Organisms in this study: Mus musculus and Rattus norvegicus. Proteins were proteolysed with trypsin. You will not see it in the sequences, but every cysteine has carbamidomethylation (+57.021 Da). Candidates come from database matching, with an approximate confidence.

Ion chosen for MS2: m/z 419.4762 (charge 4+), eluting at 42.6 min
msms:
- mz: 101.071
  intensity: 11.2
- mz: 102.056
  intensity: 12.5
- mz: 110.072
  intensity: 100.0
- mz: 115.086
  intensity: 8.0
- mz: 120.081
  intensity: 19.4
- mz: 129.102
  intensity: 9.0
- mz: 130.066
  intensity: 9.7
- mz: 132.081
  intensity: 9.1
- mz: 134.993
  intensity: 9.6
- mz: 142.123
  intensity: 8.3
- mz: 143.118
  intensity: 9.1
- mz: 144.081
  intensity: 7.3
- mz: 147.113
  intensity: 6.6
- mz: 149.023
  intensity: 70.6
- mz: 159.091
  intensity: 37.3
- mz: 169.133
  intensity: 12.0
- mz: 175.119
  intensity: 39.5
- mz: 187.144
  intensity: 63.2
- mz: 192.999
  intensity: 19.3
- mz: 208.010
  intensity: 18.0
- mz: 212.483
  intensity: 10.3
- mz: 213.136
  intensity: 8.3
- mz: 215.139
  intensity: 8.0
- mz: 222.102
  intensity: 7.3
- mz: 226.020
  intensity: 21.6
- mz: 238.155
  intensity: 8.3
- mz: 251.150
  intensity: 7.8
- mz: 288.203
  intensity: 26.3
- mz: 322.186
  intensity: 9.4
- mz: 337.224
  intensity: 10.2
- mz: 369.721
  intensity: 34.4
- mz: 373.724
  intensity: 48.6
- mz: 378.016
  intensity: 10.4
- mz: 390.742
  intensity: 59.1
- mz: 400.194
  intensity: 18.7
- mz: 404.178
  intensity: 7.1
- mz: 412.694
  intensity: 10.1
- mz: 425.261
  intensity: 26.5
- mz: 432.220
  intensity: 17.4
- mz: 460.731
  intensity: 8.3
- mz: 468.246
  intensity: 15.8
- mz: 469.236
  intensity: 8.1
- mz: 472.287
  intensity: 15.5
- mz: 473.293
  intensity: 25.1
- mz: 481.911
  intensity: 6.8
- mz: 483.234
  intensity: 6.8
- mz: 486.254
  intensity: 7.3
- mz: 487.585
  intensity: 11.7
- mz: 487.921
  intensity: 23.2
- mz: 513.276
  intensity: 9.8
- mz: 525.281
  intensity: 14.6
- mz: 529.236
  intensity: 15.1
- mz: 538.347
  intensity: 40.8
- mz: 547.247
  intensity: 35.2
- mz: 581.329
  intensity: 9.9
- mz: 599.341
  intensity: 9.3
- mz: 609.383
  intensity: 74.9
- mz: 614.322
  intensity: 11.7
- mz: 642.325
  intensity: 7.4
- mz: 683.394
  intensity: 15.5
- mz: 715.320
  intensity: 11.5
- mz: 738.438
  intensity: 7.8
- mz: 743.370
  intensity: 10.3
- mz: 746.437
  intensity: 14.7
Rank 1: TIRQDEWHALHLR
Probability: 99%
Other candidates: n/a
Calculated mass: 1673.8750 Da; Matched intensity: 50%; Cleavages seen: 10 of 12; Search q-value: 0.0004; From protein: Transmembrane protein 178B (Tmem178b, A0A5F8MQ13); Protein positions: 156-168
Identified fragments: 101.071 (imm Q); 102.056 (imm E); 110.072 (imm H); 159.091 (imm W); 175.119 (y_1); 187.144 (a_2); 213.136 (y_3^2+); 215.139 (b_2); 251.150 (internal LH); 288.203 (y_2); 322.186 (internal HAL); 373.724 (y_6^2+); 400.194 (internal RQD); 425.261 (y_3); 487.585 (y_11^3+); 513.276 (internal IRQD); 525.281 (y_12^3+); 529.236 (internal RQDE); 538.347 (y_4); 609.383 (y_5); 614.322 (b_5); 743.370 (b_6); 746.437 (y_6)